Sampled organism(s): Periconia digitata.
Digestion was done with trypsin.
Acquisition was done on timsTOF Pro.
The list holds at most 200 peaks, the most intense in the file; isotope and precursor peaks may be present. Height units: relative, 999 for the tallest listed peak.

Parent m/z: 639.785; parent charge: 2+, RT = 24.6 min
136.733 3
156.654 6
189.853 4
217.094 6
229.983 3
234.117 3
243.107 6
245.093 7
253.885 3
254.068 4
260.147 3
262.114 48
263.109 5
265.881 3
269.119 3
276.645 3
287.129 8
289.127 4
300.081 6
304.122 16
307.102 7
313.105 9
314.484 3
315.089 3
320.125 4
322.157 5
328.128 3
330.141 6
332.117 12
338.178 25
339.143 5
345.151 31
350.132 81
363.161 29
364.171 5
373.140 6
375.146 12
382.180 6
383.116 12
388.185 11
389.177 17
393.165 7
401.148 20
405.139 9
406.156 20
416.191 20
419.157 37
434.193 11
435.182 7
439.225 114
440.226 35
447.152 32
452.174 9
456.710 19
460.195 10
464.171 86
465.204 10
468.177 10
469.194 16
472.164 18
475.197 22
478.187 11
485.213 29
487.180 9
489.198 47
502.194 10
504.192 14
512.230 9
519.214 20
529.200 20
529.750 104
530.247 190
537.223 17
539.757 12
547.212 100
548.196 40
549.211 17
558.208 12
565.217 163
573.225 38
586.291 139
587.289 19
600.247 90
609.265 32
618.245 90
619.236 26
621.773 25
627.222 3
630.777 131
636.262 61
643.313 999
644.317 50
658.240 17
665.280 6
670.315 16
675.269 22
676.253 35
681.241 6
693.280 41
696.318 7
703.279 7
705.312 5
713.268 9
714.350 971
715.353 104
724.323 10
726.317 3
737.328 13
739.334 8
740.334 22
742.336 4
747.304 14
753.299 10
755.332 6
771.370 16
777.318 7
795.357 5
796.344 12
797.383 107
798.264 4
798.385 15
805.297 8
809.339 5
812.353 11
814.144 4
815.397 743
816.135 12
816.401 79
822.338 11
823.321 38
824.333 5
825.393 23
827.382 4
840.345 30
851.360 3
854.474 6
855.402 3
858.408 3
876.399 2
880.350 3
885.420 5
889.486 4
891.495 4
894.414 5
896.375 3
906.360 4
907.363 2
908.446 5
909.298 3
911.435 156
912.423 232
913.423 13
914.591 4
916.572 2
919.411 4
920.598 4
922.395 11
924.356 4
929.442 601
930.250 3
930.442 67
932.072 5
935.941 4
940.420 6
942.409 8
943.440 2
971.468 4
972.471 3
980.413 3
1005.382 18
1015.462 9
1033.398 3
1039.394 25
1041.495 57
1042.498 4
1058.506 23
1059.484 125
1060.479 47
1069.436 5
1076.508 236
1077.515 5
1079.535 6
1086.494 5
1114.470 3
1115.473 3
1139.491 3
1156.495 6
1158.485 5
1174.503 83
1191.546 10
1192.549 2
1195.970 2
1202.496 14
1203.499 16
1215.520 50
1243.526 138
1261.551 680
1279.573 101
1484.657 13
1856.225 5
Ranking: {"SDFNTAGFTYR": "very strong"}
Modified residues: none; Elemental formula: C57H79N15O19; Cleavages seen: 9 of 10; Protein: Pyruvate decarboxylase (PDIGIT_LOCUS11556, A0A9W4UQC2); Residues: 299-309; Taxon: Periconia digitata
Interpreted peaks: 643.313 -> y5, 714.350 -> y6, 815.397 -> y7, 929.442 -> y8, 1076.508 -> y9, 912.423 -> y8-17, 530.247 -> y9-17^2, 565.217 -> b5, 911.435 -> y8-18, 586.291 -> y4, 630.777 -> prec-18^2, 1059.484 -> y9-17, 439.225 -> y3, 797.383 -> y7-18, 529.750 -> y9-18^2, 715.353 -> y6 iso1, 547.212 -> b5-18, 618.245 -> b6-18, 464.171 -> b4, 1174.503 -> y10-17, 350.132 -> b3, 816.401 -> y7 iso1, 930.442 -> y8 iso1, 636.262 -> b6, 644.317 -> y5 iso1, 262.114 -> int. FN, 1060.479 -> y9-17 iso1, 693.280 -> b7, 548.196 -> b5-17, 823.321 -> b8-17, 440.226 -> y3 iso1, 676.253 -> b7-17, 447.152 -> b4-17, 345.151 -> int. FNT-18, 840.345 -> b8, 363.161 -> int. FNT, 619.236 -> b6-17, 338.178 -> y2, 1058.506 -> y9-18, 675.269 -> b7-18, 587.289 -> y4 iso1, 456.710 -> y8-17^2, 537.223 -> a5, 798.385 -> y7-18 iso1, 913.423 -> y8-17 iso1, 332.117 -> b3-18, 478.187 -> int. DFNT, 812.353 -> a8, 822.338 -> b8-18, 1191.546 -> y10, 665.280 -> a7, 322.157 -> y5^2, 1077.515 -> y9 iso1, 924.356 -> b9-17, 1192.549 -> y10 iso1